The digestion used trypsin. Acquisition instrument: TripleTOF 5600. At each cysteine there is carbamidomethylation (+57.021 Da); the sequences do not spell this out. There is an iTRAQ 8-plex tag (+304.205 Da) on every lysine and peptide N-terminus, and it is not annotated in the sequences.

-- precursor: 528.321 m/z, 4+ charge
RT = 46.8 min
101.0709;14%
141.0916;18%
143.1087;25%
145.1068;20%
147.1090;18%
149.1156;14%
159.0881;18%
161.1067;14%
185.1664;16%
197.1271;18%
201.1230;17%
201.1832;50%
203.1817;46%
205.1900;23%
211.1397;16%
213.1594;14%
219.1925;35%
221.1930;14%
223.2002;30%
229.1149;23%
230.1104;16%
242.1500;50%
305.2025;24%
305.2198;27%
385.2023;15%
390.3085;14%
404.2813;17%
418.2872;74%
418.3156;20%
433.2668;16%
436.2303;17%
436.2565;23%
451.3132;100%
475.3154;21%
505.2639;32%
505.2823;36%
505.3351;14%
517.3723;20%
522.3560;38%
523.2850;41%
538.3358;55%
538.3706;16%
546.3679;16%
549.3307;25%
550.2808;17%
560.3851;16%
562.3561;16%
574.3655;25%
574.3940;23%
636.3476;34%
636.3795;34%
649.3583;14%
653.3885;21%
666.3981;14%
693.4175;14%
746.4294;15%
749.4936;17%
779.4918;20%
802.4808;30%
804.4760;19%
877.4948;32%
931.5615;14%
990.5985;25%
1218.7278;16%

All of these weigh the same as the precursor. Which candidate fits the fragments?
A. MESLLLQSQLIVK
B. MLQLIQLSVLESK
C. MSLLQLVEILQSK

(C)

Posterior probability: 99%
What each peak is: 101.07 [Q immonium] | 436.26 [b1] | 451.31 [y1] | 505.28 [b2-18] | 523.29 [b2] | 636.38 [b3] | 666.40 [y3] | 779.49 [y4] | 877.49 [b5] | 990.60 [b6] | 1218.73 [b8]